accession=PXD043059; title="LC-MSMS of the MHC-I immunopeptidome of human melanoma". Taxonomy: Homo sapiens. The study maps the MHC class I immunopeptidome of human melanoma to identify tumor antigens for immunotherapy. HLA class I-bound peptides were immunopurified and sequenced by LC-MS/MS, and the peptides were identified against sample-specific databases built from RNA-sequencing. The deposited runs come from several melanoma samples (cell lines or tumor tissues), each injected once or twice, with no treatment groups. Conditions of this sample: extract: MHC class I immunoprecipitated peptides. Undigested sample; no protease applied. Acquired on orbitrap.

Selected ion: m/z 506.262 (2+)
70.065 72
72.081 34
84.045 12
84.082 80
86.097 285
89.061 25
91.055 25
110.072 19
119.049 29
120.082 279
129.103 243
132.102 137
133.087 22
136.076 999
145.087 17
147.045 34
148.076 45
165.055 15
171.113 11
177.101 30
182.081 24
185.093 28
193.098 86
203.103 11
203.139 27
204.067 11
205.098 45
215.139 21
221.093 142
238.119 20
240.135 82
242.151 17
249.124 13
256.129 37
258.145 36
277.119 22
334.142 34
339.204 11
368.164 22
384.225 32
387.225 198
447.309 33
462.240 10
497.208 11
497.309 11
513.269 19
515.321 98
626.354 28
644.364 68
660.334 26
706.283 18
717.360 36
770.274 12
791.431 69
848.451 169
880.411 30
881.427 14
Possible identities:
1) YGFEKPSAI (very high)
Mods: none | Elemental formula: C48H70N10O14 | Calculated monoisotopic mass: 1010.5073 Da | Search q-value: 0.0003 | Observed mass: 1010.509 Da | Stretches of unproven order: P6-S7
Explained peaks:
70.065 72 Imm-P
72.081 34 unknown
84.045 12 Imm-E-H2O
84.082 80 Imm-K-NH3
86.097 285 Imm-L/I
89.061 25 unknown
91.055 25 unknown
110.072 19 unknown
119.049 29 unknown
120.082 279 Imm-F
129.103 243 unknown
132.102 137 y1
133.087 22 unknown
136.076 999 Imm-Y
145.087 17 unknown
147.045 34 unknown
148.076 45 unknown
165.055 15 unknown
171.113 11 unknown
177.101 30 int. GF-CO
182.081 24 unknown
185.093 28 int. PS
193.098 86 a2
203.103 11 unknown
203.139 27 y2
204.067 11 unknown
205.098 45 int. GF
215.139 21 unknown
221.093 142 b2
238.119 20 int. PSA-H2O
240.135 82 int. EK-H2O
242.151 17 unknown
249.124 13 int. FE-CO
256.129 37 int. PSA
258.145 36 int. EK
277.119 22 int. FE
334.142 34 int. GFE
339.204 11 unknown
368.164 22 b3
384.225 32 int. KPSA
387.225 198 y4
447.309 33 unknown
462.240 10 int. GFEK
497.208 11 b4
497.309 11 y5-H2O
513.269 19 unknown
515.321 98 y5
626.354 28 y6-H2O
644.364 68 y6
660.334 26 unknown
706.283 18 unknown
717.360 36 unknown
770.274 12 unknown
791.431 69 y7
848.451 169 y8
880.411 30 b8
881.427 14 unknown